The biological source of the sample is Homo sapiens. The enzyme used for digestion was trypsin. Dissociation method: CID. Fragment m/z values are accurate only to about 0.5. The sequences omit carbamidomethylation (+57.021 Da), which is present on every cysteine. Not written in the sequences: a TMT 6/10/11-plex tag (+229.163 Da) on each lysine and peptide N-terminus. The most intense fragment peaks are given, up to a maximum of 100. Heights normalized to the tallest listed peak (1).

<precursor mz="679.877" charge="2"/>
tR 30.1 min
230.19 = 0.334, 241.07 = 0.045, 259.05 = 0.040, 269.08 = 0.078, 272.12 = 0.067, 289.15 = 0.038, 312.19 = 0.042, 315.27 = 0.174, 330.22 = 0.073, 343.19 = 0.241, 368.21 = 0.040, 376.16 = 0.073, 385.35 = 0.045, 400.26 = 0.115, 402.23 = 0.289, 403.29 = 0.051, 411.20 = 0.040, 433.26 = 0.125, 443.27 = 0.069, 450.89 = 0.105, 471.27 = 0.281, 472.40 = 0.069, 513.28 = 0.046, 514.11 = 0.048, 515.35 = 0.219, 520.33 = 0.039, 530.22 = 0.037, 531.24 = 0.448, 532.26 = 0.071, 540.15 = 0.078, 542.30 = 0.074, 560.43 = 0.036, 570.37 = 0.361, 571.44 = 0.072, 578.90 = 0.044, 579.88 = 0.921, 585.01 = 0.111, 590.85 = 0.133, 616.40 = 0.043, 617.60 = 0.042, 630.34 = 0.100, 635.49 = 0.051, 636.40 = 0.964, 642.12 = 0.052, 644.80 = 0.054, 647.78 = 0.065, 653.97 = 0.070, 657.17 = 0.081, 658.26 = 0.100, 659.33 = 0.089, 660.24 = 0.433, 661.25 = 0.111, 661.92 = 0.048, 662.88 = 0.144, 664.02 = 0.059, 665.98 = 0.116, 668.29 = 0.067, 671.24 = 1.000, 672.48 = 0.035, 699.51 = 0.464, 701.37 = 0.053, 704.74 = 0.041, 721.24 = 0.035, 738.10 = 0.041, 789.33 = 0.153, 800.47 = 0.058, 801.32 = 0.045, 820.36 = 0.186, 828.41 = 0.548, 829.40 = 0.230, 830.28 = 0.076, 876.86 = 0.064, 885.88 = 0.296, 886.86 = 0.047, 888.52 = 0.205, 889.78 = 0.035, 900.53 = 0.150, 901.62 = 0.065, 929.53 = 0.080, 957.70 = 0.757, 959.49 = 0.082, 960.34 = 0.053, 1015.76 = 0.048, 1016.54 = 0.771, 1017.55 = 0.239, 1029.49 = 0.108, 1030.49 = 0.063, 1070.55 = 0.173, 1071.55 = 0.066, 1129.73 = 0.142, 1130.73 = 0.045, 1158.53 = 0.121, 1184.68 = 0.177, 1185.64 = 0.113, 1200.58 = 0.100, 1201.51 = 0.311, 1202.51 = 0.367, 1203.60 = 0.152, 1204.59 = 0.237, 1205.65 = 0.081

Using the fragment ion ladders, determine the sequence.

The neutral mass calculated from the precursor m/z 679.877 and charge 2+ is 1357.739 Da.

y series, read from the C-terminus, beginning at water plus a proton (19.018):
y2 289.15: +270.13 = a gap, perhaps N + R
y3 402.23: +113.08 = L/I
y4 531.24: +129.01 = E
y5 660.24: +129.00 = E
y6 789.33: +129.09 = E
y7 888.52: +99.19 = V
y8 959.49: +70.97 = A
y9 1016.54: +57.05 = G
Difference between MH+ and the last y ion: 342.21 = L/I with the terminal +229.16

b series from the N-terminal end, starting value H+ (1.007):
b1 343.19: +342.18 = L/I with the terminal +229.16
b2 400.26: +57.07 = G
b3 471.27: +71.01 = A
b4 570.37: +99.10 = V
b5 699.51: +129.14 = E
b6 828.41: +128.90 = E
b7 957.70: +129.29 = E
b8 1070.55: +112.85 = L/I
b9 1184.68: +114.13 = N
Mass difference, last b ion to MH+ minus H2O: 156.06 = R

It matches IGAVEEELNR, which is 1357.740 Da by calculation. The ladders do not distinguish L from I.

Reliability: confident
Annotated peaks: 272.12 [y2-NH3+], 289.15 [y2+], 315.27 [a1+], 343.19 [b1+], 400.26 [b2+], 402.23 [y3+], 403.29 [y3+ isotope], 443.27 [a3+], 471.27 [b3+], 472.40 [b3+ isotope], 513.28 [y4-H2O+], 531.24 [y4+], 532.26 [y4+ isotope], 542.30 [a4+], 570.37 [b4+], 571.44 [b4+ isotope], 660.24 [y5+], 661.25 [y5+ isotope], 671.24 [precursor-H2O++], 699.51 [b5+], 789.33 [y6+], 800.47 [a6+], 828.41 [b6+], 829.40 [b6+ isotope], 888.52 [y7+], 929.53 [a7+], 957.70 [b7+], 959.49 [y8+], 960.34 [y8+ isotope], 1016.54 [y9+], 1017.55 [y9+ isotope], 1070.55 [b8+], 1071.55 [b8+ isotope], 1184.68 [b9+], 1185.64 [b9+ isotope]